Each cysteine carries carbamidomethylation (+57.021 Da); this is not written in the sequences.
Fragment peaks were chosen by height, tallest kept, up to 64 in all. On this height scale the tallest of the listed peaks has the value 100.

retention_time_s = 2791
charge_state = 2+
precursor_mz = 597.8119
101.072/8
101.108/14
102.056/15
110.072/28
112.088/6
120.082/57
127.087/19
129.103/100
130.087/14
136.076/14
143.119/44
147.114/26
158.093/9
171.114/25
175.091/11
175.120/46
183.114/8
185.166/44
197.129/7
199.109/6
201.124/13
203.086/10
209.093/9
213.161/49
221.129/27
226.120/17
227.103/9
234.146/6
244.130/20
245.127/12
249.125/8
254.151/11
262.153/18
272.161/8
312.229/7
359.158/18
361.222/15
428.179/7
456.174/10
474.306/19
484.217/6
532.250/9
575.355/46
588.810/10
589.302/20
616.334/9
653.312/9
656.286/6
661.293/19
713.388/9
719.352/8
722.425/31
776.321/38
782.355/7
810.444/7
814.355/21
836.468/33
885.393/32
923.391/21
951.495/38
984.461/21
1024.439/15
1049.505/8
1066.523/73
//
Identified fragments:
175.120,y1 +R
262.153,y2 +S
361.222,y3 +V
474.306,y4 +L
575.355,y5 +T
722.425,y6 +F
836.468,y7 +N
951.495,y8 +D
1066.523,y9 +D
244.130,b2 +KD
359.158,b3 +D
158.093,y1-NH3
245.127,y2-NH3
1049.505,y9-NH3
226.120,b2-H2O
227.103,b2-NH3
456.174,b4-NH3
101.108,a1
588.810,prec-H2O++
589.302,prec-NH3++
185.166,internal-LV-CO
213.161,internal-LV
221.129,internal-FT-CO
249.125,internal-FT
112.088,imm(R-NH3)
120.082,imm(F)
Putative peptide: KDDNFTLVSR
Chance of being right: 0.99
Modifications: none; Formula: C51H83N15O18; Backbone bonds with an ion: 9 of 9; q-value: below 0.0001; Source protein: Proteasome regulatory particle lid subunit (RPN3, A0A1D8PD15); Location: 338-347; Observed mass: 1193.609 Da
Likely co-fragmented peptide: GLTFDENNER, 2+, precursor 597.77. Ions: b2 171.114, b3 272.161, y4 532.250, y5 661.293, y6 776.321, y7 923.391, y8 1024.439

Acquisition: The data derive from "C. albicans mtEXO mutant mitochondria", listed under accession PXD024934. The material is from Candida albicans. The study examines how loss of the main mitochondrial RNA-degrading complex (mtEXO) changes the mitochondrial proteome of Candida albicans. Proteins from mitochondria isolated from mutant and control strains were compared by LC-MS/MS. Sample details: material: isolated mitochondria; extract: FASP trypsin digest. Peptides were produced with trypsin as the protease. The instrument was LTQ Orbitrap Elite, and the fragmentation method was HCD.